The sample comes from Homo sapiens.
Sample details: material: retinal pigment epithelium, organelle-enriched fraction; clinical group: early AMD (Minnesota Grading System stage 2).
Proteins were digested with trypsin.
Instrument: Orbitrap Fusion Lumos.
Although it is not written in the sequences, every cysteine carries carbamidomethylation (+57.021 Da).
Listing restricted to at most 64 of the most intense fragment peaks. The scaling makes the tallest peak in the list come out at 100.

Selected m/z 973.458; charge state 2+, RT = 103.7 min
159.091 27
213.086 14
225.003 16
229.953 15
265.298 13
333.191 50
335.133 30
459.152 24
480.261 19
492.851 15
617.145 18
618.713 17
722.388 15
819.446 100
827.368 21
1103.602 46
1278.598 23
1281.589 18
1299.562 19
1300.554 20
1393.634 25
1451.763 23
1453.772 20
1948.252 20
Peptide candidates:
1. NGYCPNHPVIQWFWK (90%)
Modified residues: only the fixed ones
Molecular formula: C93H124N24O21S
Monoisotopic mass: 1944.9094 Da
Explained intensity: 32%
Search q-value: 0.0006
Observed mass: 1944.901 Da
Stretches of unproven order: N1-Y3, P5-H7, P8-W12, W14-K15
Labelled peaks: 159.091 is imm W | 333.191 is y2 | 335.133 is b3 | 480.261 is y3 | 1103.602 is y8 | 1451.763 is y11